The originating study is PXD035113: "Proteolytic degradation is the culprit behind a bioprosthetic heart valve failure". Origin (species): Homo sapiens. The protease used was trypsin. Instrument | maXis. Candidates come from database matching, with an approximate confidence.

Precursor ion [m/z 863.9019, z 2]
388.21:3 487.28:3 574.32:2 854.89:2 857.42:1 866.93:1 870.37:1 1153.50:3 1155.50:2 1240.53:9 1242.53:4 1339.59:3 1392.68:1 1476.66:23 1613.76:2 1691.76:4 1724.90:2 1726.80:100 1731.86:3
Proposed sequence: LHHVSPADSGEYVC(+57.02)R (fairly confident, 90%)
Modified residues: carbamidomethylation on C14; Chemical formula: C73H111N23O24S; Precursor error: -0.0 ppm; Intensity explained: 90%; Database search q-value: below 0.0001; Source protein: Basement membrane-specific heparan sulfate proteoglycan core protein (HSPG2, P98160); Protein's organism: Homo sapiens; Residues whose order the peaks leave open: L1-H2, P6-D8, S9-R15
Labelled peaks: 870.37 [y7], 1153.50 [y10], 1240.53 [y11], 1339.59 [y12], 1476.66 [y13], 388.21 [b3], 487.28 [b4], 574.32 [b5], 857.42 [b8], 854.89 [prec-H2O^2+], 1726.80 [prec]